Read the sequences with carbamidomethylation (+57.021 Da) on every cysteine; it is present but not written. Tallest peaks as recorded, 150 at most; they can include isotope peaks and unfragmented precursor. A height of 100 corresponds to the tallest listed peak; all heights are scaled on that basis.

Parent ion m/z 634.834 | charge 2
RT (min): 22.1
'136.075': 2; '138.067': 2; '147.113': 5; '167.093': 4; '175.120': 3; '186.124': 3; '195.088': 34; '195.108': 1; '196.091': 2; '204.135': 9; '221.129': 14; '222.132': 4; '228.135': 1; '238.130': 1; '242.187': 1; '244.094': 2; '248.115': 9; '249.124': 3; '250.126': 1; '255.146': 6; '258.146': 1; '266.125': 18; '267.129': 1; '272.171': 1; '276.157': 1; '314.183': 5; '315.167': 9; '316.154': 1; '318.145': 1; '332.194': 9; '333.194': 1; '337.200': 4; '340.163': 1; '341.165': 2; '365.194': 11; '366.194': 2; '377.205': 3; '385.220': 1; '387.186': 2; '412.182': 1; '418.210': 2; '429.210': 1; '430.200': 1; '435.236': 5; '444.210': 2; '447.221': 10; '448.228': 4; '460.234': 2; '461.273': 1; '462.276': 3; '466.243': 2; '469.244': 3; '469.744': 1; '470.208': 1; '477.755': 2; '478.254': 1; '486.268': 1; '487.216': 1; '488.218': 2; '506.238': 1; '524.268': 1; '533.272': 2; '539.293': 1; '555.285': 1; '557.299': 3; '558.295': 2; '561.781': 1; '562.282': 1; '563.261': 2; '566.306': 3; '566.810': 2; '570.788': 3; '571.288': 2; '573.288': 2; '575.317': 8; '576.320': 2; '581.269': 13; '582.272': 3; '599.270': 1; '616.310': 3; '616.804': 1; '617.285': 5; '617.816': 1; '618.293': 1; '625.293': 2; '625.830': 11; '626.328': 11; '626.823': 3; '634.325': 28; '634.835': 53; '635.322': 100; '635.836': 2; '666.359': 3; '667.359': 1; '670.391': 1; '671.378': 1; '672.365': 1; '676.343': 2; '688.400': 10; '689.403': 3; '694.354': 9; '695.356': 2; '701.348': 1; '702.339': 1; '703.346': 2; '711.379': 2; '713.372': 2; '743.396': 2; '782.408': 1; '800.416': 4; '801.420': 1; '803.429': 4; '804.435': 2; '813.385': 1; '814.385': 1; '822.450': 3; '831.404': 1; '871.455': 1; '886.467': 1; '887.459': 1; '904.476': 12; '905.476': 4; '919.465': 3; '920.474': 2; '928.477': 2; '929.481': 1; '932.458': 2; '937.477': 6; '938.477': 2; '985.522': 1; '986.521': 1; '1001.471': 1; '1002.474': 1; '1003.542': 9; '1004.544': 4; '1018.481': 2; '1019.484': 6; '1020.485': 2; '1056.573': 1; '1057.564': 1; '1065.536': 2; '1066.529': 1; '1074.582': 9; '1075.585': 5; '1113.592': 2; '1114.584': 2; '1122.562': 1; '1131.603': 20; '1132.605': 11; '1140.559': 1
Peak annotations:
- 147.113: y1 +K
- 204.135: y2 +G
- 332.194: y3 +Q
- 447.221: y4 +D
- 575.317: y5 +K
- 688.400: y6 +I
- 803.429: y7 +D
- 904.476: y8 +T
- 1003.542: y9 +V
- 1074.582: y10 +A
- 1131.603: y11 +G
- 566.306: y11++
- 195.088: b2 +HG
- 266.125: b3 +A
- 365.194: b4 +V
- 466.243: b5 +T
- 581.269: b6 +D
- 694.354: b7 +I
- 822.450: b8 +K
- 937.477: b9 +D
- 469.244: b9++
- 1065.536: b10 +Q
- 533.272: b10++
- 1122.562: b11 +G
- 561.781: b11++
- 186.124: y2-H2O
- 314.183: y3-H2O
- 315.167: y3-NH3
- 429.210: y4-H2O
- 558.295: y5-NH3
- 670.391: y6-H2O
- 671.378: y6-NH3
- 886.467: y8-H2O
- 1056.573: y10-H2O
- 1113.592: y11-H2O
- 1114.584: y11-NH3
- 248.115: b3-H2O
- 563.261: b6-H2O
- 676.343: b7-H2O
- 919.465: b9-H2O
- 460.234: b9-H2O++
- 524.268: b10-H2O++
- 167.093: a2
- 238.130: a3
- 337.200: a4
- 666.359: a7
- 625.830: p-H2O++
- 626.328: p-NH3++
- 634.835: p++
- 228.135: int(GAV)
- 242.187: int(IK)
- 244.094: int(DQ)
- 387.186: int(AVTD)
- 196.091: b2 isotope
- 267.129: b3 isotope
- 333.194: y3 isotope
- 366.194: b4 isotope
- 448.228: y4 isotope
- 469.744: b9++ isotope
- 562.282: b11++ isotope
- 566.810: y11++ isotope
- 576.320: y5 isotope
- 582.272: b6 isotope
- 667.359: a7 isotope
- 689.403: y6 isotope
- 695.356: b7 isotope
- 804.435: y7 isotope
- 905.476: y8 isotope
- 920.474: b9-H2O isotope
- 938.477: b9 isotope
- 1004.544: y9 isotope
- 1075.585: y10 isotope
- 1132.605: y11 isotope
Top candidate: HGAVTDIKDQGK
Match probability: 0.99
Mods: none
Chemical formula: C53H89N17O19
Intensity explained: 60%
Backbone bonds with an ion: 11 of 11
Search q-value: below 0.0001
Neutral mass: 1267.653 Da
Residues the ladder does not order: none

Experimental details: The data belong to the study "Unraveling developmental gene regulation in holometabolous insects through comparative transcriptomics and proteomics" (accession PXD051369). The sample analysed here came from Bombyx mori. Sample conditions: material: whole animal; time: pupa, day 3 post-pupation; stage: pupa. Protein cleavage by trypsin. Which instrument and fragmentation? Orbitrap Exploris 480 and HCD.